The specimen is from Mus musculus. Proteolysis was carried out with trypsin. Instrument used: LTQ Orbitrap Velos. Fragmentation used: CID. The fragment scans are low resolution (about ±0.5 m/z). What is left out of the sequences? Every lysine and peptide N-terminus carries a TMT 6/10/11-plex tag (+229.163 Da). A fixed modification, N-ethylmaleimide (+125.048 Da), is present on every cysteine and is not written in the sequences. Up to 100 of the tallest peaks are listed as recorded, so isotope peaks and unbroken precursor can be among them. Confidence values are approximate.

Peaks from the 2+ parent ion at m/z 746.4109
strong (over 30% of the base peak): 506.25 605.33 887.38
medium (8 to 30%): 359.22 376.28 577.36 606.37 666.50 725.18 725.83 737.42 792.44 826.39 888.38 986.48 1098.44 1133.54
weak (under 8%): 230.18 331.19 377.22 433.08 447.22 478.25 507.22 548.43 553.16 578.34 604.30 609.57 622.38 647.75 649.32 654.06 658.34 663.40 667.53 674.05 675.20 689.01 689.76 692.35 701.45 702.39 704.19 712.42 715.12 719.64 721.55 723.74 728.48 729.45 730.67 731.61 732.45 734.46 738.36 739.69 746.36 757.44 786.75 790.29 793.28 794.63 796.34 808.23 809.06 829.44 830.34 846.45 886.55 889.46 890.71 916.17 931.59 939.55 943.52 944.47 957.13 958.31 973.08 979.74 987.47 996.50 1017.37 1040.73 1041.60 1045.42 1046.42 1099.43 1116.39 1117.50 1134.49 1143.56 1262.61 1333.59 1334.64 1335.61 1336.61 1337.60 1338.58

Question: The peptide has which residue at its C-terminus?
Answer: Lysine, K.

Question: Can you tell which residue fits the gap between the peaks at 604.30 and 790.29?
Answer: It works out to 185.99, which fits tryptophan (W) (residue mass 186.08).

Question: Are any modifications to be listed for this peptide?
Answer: No modification to report.

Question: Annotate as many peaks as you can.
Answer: 376.28 is y(1) +K, 604.30 is y(2) +C, 790.29 is y(3) +W, 887.38 is y(4) +P, 986.48 is y(5) +V, 1133.54 is y(6) +F, 359.22 is b(1) +E, 506.25 is b(2) +F, 605.33 is b(3) +V, 702.39 is b(4) +P, 1098.44 is b(6)-H2O, 331.19 is a(1), 478.25 is a(2), 577.36 is a(3), 737.42 is prec-H2O++, 377.22 is y(1) M+1, 507.22 is b(2) M+1, 606.37 is b(3) M+1, 987.47 is y(5) M+1, 1099.43 is b(6)-H2O M+1, 1134.49 is y(6) M+1

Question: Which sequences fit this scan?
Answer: EFVPWCK [secure]

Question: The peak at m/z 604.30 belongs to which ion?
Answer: m/z 604.30 = y(2); the last 2 residues (CK), charge 1+.